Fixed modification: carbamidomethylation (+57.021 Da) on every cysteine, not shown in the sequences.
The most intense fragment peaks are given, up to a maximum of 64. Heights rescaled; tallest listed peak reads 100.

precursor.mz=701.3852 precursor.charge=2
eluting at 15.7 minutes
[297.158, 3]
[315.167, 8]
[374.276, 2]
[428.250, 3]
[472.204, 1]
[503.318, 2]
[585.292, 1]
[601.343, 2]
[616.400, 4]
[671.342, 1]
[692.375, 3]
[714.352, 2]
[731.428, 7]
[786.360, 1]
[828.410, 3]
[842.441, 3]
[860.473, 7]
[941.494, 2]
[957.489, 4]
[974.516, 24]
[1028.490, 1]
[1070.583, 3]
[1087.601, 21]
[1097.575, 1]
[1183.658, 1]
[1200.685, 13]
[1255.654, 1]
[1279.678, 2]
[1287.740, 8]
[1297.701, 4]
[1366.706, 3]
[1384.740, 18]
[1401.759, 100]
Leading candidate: NSLLNEDLEKVK (99%)
Modifications: none
Calculated mass: 1400.7511 Da
Precursor mass error: +3.4 ppm
Intensity explained: 82%
Backbone bonds with an ion: 9 of 11
Stretches of unproven order: N1-S2, K10-V11
Ions assigned: 297.158 b3-H2O, 315.167 b3, 374.276 y3, 428.250 b4, 472.204 LNED internal, 503.318 y4, 616.400 y5, 671.342 b6, 692.375 parent-H2O(2+), 731.428 y6, 786.360 b7, 860.473 y7, 957.489 y8-NH3, 974.516 y8, 1028.490 b9, 1070.583 y9-NH3, 1087.601 y9, 1183.658 y10-NH3, 1200.685 y10, 1255.654 b11, 1401.759 parent

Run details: Source species: Mus musculus. Recorded for this sample: extract: BONCAT-labelled protein enrichment (DBCO beads). Enzyme used for proteolysis: trypsin. Acquisition instrument: timsTOF Pro.